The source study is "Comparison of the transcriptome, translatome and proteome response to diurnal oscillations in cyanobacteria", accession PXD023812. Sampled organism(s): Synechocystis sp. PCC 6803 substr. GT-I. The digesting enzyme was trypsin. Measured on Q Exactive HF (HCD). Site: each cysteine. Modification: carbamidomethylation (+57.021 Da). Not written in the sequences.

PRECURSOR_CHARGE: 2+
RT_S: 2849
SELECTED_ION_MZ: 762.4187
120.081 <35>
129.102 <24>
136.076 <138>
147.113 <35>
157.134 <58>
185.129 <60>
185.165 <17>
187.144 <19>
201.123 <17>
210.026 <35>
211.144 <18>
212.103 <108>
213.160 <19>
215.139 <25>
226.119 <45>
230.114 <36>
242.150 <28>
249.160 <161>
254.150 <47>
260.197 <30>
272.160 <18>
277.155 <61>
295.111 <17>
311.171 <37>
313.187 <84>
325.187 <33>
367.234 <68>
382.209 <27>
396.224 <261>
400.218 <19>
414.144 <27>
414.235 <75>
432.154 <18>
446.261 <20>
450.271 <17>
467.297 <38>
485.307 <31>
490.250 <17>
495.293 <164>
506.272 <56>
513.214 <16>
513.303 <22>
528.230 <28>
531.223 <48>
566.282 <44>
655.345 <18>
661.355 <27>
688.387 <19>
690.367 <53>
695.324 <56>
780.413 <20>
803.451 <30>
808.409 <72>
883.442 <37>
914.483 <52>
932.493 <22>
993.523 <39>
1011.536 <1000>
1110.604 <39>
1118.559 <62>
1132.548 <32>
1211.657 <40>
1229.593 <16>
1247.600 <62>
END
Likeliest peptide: ALQTVPPELEELGK, 99%
Elemental formula: C68H114N16O23; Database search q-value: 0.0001; Source protein: DNA mismatch repair protein MutS (mutS, P73769); Location: 429-442
Peak labels:
* 129.102 = y1-H2O
* 147.113 = y1
* 157.134 = a2
* 185.129 = b2
* 201.123 = internal-TV
* 212.103 = internal-QT-H2O
* 230.114 = internal-QT
* 242.150 = internal-LQ
* 313.187 = b3
* 396.224 = b4-H2O
* 414.235 = b4
* 446.261 = y4
* 485.307 = a5
* 495.293 = b5-H2O
* 506.272 = y9^2+
* 513.303 = b5
* 566.282 = internal-PPELE
* 661.355 = y12-H2O^2+
* 688.387 = y6
* 695.324 = internal-PPELEE
* 914.483 = y8
* 993.523 = y9-H2O
* 1011.536 = y9
* 1110.604 = y10
* 1211.657 = y11